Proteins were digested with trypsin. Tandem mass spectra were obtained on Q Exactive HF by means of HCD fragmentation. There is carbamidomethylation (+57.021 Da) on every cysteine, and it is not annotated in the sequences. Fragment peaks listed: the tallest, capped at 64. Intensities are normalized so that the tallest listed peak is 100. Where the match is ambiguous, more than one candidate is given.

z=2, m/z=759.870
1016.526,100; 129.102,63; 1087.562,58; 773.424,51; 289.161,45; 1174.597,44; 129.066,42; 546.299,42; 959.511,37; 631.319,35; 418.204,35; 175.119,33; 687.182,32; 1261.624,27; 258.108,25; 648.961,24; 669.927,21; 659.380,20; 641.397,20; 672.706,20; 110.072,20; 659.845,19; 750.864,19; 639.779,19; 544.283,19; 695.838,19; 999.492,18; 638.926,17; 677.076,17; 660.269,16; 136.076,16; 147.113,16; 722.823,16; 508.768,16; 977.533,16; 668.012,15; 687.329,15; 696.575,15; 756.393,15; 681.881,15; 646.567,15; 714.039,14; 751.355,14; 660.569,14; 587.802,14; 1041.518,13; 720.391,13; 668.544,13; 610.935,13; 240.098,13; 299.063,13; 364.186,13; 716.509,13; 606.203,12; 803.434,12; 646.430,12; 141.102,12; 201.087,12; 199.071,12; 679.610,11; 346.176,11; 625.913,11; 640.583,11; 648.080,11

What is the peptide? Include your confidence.
GAESSAGWNIKENR
Estimated confidence: confident, 99%

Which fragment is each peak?
y8 at 1016.526; y9 at 1087.562; y6 at 773.424; y2 at 289.161; y10 at 1174.597; b2 at 129.066; y4 at 546.299; y7 at 959.511; y11²⁺ at 631.319; y3 at 418.204; y1 at 175.119; y11 at 1261.624; b3 at 258.108; y5 at 659.380; precursor-H2O²⁺ at 750.864; y9²⁺ at 544.283; y12²⁺ at 695.838; y8-NH3 at 999.492; y8²⁺ at 508.768; y12-NH3²⁺ at 687.329; y6-NH3 at 756.393; precursor-NH3²⁺ at 751.355; y10²⁺ at 587.802; b3-H2O at 240.098; internal AE at 201.087

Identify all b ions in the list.
b2 and b3.